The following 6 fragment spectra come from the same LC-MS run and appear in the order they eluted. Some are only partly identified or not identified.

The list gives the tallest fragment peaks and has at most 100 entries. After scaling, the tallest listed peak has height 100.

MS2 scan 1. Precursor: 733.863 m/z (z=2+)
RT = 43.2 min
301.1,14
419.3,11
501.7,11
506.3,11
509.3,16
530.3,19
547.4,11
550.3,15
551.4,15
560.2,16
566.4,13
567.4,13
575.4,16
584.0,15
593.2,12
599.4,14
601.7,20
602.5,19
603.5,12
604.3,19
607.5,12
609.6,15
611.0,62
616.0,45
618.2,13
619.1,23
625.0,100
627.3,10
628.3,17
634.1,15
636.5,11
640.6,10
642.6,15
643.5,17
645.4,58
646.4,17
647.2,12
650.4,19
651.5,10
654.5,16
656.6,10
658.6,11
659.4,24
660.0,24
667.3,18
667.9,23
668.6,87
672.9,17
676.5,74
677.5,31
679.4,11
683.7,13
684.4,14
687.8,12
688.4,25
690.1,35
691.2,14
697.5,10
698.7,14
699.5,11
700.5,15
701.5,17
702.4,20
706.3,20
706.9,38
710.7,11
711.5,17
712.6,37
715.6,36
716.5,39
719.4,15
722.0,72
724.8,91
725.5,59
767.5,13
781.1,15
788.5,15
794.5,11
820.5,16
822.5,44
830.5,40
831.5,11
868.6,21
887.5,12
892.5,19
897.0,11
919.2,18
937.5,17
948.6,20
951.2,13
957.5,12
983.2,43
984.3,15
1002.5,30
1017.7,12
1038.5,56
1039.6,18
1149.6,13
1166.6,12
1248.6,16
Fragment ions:
301.1	b3
530.3	b5
584.0	y11++
625.0	b12++
627.3	b6-H2O
628.3	b6-NH3
645.4	b6
646.4	b6 13C
668.6	b13++
676.5	y13++
724.8	prec-H2O++
822.5	y8
830.5	b8
831.5	b8 13C
887.5	b9
937.5	y9
1002.5	b10
1038.5	y10
1039.6	y10 13C
1149.6	b11
1166.6	y11
1248.6	b12
Best candidate: N(+0.98)GQKTDGKGDFVSL
Probability correct: 0.95
Source protein: Agrin (AGRN, O00468)

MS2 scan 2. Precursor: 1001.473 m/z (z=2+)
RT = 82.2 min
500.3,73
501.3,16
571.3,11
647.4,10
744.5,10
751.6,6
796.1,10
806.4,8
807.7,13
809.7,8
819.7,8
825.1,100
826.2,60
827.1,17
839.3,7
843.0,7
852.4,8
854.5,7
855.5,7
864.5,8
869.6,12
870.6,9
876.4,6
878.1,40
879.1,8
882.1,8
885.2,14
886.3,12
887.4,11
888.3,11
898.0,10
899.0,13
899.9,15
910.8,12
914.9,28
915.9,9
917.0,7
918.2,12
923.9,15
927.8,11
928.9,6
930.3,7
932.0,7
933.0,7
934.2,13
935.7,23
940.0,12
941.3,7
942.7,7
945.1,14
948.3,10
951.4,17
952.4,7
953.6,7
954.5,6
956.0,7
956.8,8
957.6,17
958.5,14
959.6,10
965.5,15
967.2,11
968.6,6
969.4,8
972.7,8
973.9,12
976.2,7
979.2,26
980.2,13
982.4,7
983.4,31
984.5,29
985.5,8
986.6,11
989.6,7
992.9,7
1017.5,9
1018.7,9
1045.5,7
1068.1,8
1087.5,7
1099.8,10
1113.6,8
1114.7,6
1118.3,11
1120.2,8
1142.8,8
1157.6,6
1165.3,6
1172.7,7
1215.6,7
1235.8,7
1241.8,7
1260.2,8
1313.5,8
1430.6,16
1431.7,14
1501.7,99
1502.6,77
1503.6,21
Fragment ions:
500.3	y5 or b5
571.3	y6
878.1	b18++
888.3	y9
1017.5	y10
1113.6	b11
1114.7	b11 13C
1430.6	b14
1431.7	b14 13C
1501.7	y15
1502.6	y15 13C
Best candidate: RGQTGGDVNVEMDAAPGVDL as its M+1 isotope
Probability correct: 0.90
Source protein: Keratin, type I cytoskeletal 16 (KRT16, P08779)

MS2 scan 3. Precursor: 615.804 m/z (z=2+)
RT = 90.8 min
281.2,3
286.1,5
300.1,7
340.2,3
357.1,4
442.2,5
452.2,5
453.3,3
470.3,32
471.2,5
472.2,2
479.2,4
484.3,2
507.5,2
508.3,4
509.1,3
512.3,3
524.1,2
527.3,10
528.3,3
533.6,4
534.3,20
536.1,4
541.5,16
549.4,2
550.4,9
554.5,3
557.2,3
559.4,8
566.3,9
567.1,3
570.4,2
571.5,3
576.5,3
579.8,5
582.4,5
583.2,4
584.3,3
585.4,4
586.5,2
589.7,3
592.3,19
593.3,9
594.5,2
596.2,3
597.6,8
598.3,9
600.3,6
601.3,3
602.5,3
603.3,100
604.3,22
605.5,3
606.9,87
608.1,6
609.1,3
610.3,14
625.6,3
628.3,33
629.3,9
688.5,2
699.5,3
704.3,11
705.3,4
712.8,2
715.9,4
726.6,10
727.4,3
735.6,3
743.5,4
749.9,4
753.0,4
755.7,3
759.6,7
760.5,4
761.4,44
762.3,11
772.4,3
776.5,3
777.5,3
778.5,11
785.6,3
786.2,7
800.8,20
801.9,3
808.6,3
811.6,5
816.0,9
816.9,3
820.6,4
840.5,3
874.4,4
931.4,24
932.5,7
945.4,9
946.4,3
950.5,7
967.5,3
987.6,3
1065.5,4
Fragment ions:
281.2	y2
300.1	b3
357.1	b4
442.2	a5
452.2	b5-H2O
470.3	b5
471.2	b5 13C
527.3	b6
528.3	b6 13C
603.3	y5
604.3	y5 13C
606.9	prec-H2O++
610.3	b7-H2O
628.3	b7
629.3	b7 13C
704.3	y6
705.3	y6 13C
761.4	y7
762.3	y7 13C
874.4	y8
931.4	y9
950.5	b10
1065.5	b11
Best candidate: GEIGLGTPPQN(+0.98)F
Probability correct: 0.99
Source protein: Napsin-A (NAPSA, O96009)

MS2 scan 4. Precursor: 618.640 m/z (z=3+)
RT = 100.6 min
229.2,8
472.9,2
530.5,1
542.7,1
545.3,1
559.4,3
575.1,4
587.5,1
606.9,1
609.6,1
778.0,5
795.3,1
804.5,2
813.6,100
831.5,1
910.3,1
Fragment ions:
229.2	y2
575.1	b16+++
778.0	b14++
795.3	y8
804.5	b15-H2O++
813.6	b15++
831.5	b7
910.3	y9
Best candidate: ARDFVEILDGGHEDAPL
Probability correct: 0.90
Source protein: Cubilin (CUBN, O60494)

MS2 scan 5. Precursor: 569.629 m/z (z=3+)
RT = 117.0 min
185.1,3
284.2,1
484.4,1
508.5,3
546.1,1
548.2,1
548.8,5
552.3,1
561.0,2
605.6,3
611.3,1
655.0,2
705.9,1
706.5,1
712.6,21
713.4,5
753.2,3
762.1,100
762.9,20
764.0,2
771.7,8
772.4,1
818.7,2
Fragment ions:
185.1	b2
508.5	y13+++
605.6	y10++
655.0	y11++
712.6	y12++
762.1	y13++
771.7	b14++
Best candidate: ALVDVIEDKLKGEMM(+15.99)
Probability correct: 0.45
Other contenders: ALVDVLEDKLKGEMM(+15.99), 0.45; ALVDVIEDKLKGEM(+15.99)M, 0.10

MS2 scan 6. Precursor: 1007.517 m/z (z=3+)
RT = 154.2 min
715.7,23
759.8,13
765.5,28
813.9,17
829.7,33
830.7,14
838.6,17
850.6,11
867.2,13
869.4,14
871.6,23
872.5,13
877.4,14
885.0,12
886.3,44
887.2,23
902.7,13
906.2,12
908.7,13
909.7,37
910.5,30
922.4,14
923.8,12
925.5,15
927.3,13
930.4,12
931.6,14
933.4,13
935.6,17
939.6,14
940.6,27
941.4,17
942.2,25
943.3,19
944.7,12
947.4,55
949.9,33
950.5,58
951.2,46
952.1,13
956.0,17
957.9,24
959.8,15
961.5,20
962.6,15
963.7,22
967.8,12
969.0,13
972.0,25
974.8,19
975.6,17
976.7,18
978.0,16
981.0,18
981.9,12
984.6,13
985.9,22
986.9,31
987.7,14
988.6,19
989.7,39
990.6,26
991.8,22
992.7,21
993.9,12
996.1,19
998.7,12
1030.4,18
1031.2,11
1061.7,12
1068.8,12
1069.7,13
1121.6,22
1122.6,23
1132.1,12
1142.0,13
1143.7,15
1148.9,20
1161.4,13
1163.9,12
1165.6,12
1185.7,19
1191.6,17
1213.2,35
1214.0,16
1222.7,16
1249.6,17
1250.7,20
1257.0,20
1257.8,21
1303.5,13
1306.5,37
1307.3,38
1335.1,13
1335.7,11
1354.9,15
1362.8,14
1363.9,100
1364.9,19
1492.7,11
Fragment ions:
829.7	b14++
886.3	b15++
949.9	b16++
961.5	y9
962.6	y9 13C
1121.6	y10
1249.6	y11
1306.5	b22++
1362.8	y12
Best candidate: TAQPRLM(+15.99)EPIYLVEIQC(+57.02)PEQVVGGIY as its M+1 isotope
Probability correct: 0.60
Other contenders: TAQ(+0.98)PRLM(+15.99)EPIYLVEIQC(+57.02)PEQVVGGIY, 0.20; other, 0.20
Deamidation and a 13C precursor both add about 1 Da.

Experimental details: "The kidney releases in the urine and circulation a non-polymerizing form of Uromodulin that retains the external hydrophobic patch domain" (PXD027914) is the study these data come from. Source species: Homo sapiens. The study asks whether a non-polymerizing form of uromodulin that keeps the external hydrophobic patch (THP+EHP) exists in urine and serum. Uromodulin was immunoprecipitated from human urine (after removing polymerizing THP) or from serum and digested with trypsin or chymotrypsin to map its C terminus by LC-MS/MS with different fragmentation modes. Sample conditions: method: Orbitrap Fusion Lumos, chymotrypsin digest, CID. Cleaved with chymotrypsin. The spectra were recorded with CID fragmentation. Fragments were measured at unit resolution, so match them within 0.5 m/z.